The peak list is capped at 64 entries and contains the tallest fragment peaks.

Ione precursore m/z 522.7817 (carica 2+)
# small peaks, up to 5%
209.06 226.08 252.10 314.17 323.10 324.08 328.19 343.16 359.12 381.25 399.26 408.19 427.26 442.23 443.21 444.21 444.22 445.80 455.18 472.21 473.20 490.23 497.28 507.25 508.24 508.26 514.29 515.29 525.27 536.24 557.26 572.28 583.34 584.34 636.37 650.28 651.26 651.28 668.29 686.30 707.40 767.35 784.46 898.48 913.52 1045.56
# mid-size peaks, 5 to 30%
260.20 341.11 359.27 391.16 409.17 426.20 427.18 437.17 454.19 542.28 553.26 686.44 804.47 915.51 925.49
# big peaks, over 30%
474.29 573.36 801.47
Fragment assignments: 260.20 = y_2, 359.27 = y_3, 474.29 = y_4, 573.36 = y_5, 686.44 = y_6, 801.47 = y_7, 915.51 = y_8, 359.12 = b_3, 472.21 = b_4, 686.30 = b_6, 784.46 = y_7-NH3, 898.48 = y_8-NH3, 226.08 = b_2-H2O, 341.11 = b_3-H2O, 454.19 = b_4-H2O, 455.18 = b_4-NH3, 553.26 = b_5-H2O, 668.29 = b_6-H2O, 767.35 = b_7-H2O, 444.21 = a_4, 314.17 = int. VDV, 328.19 = int. DLV, 343.16 = int. NDL, 427.26 = int. LVDV, 442.23 = int. NDLV, 443.21 = int. DLVD
Call: ENDLVDVIK
Estimated confidence: high
Competing matches: none close
Monoisotopic mass: 1043.5499 Da; Intensity explained: 70%; Cleavages seen: 7 of 8; Protein's organism: Caulobacter vibrioides; Neutral mass: 1043.549 Da; Residues the ladder does not order: I8-K9

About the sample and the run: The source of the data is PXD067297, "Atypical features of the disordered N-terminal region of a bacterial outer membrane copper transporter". Taxon: Caulobacter vibrioides NA1000. Proteins were subjected to digestion with trypsin. Note that the instrument was timsTOF Pro.